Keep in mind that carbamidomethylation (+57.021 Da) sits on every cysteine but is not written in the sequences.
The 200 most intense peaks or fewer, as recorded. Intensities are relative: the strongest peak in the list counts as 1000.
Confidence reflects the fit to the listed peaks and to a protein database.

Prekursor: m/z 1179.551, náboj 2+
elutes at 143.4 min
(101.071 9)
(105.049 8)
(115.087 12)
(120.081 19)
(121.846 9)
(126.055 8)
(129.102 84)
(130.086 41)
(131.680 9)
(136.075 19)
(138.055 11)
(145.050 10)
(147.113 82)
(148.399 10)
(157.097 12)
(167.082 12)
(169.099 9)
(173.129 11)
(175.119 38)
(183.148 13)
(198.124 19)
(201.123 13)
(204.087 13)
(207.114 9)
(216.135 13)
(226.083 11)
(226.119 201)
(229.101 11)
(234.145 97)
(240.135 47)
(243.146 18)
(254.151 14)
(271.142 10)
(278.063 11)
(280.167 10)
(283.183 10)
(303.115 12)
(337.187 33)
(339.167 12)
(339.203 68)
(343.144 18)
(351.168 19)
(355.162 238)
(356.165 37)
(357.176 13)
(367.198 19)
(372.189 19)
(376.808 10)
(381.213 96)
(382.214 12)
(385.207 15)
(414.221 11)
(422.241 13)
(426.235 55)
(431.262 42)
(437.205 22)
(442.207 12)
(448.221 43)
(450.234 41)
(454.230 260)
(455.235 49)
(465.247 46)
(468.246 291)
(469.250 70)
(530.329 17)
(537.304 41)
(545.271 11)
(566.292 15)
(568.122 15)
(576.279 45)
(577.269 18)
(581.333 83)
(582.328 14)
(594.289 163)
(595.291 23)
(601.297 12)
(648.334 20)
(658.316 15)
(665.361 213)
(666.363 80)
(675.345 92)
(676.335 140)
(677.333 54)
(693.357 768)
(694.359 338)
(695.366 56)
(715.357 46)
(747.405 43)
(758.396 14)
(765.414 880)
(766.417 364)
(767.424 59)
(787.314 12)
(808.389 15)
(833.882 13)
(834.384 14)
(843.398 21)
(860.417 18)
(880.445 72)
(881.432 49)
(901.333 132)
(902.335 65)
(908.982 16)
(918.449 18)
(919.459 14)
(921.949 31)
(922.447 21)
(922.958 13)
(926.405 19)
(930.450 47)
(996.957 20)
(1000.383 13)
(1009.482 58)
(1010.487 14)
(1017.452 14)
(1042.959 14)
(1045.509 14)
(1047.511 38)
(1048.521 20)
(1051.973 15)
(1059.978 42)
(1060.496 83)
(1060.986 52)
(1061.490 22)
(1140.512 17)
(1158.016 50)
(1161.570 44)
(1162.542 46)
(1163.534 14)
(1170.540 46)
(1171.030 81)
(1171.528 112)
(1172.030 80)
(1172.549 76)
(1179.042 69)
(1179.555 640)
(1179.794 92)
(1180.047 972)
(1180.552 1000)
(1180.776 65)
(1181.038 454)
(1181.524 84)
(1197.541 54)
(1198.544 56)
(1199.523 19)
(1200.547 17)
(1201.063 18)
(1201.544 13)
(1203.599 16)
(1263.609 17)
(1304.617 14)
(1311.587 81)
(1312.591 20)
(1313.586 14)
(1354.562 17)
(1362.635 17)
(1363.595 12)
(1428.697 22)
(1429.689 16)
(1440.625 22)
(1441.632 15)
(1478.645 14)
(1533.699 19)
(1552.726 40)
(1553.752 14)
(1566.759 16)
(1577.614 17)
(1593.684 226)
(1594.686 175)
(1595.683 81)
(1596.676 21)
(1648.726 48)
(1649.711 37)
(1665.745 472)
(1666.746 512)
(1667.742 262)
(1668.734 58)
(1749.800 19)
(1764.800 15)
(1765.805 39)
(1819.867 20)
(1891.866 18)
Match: [Gln->pyro-Glu]-QKPQEVPQENGMEDPSISFSK (almost certain)
Calculated mass: 2357.0845 Da; Explained intensity: 78%; Backbone bonds with an ion: 17 of 20; Protein match: Nucleolar protein 56 (NOP56, O00567); Position in protein: 485-505; Organism: Homo sapiens; Observed mass: 2357.087 Da; Order taken from the database: Q1-K2, P7-Q8, P15-S16
Assignments: 101.071: immonium Q | 120.081: immonium F | 129.102: y1-H2O | 130.086: y1-NH3 | 147.113: y1 | 173.129: int. SI-CO | 198.124: int. PQ-CO | 201.123: int. SI | 216.135: y2-H2O | 226.119: int. PQ | 234.145: y2 | 240.135: b2 | 337.187: b3 | 339.167: int. QEV-H2O | 355.162: int. PQE | 356.165: int. PQE isotope | 357.176: int. QEV | 381.213: y3 | 382.214: y3 isotope | 385.207: int. PSIS | 448.221: b4-NH3 | 450.234: y4-H2O | 454.230: int. PQEV | 455.235: int. PQEV isotope | 465.247: b4 | 468.246: y4 | 469.250: y4 isotope | 566.292: a5 | 576.279: b5-H2O | 577.269: b5-NH3 | 581.333: y5 | 594.289: b5 | 595.291: b5 isotope | 665.361: a6 | 666.363: a6 isotope | 675.345: b6-H2O | 676.335: b6-NH3 | 677.333: b6-NH3 isotope | 693.357: b6 | 694.359: b6 isotope | 695.366: b6 2nd isotope | 747.405: y7-H2O | 765.414: y7 | 766.417: y7 isotope | 767.424: y7 2nd isotope | 880.445: y8 | 1009.482: y9 | 1010.487: y9 isotope | 1047.511: b9 | 1048.521: b9 isotope | 1059.978: y19++ | 1140.512: y10 | 1170.540: prec-H2O++ | 1171.030: prec-NH3++ | 1171.528: prec-NH3++ isotope | 1172.030: prec-NH3++ 2nd isotope | 1179.555: prec++ | 1180.047: prec++ isotope | 1180.552: prec++ 2nd isotope | 1197.541: y11 | 1198.544: y11 isotope | 1311.587: y12 | 1312.591: y12 isotope | 1313.586: y12 2nd isotope | 1440.625: y13 | 1441.632: y13 isotope | 1478.645: b13 | 1593.684: b14 | 1594.686: b14 isotope | 1595.683: b14 2nd isotope | 1596.676: b14 3rd isotope | 1648.726: y15-NH3 | 1665.745: y15 | 1666.746: y15 isotope | 1667.742: y15 2nd isotope | 1668.734: y15 3rd isotope | 1764.800: y16

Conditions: The origin of the sample is Homo sapiens. The sample: material: cell line; strain: A2780. The proteins were cleaved with trypsin. The peptide ions were fragmented by HCD.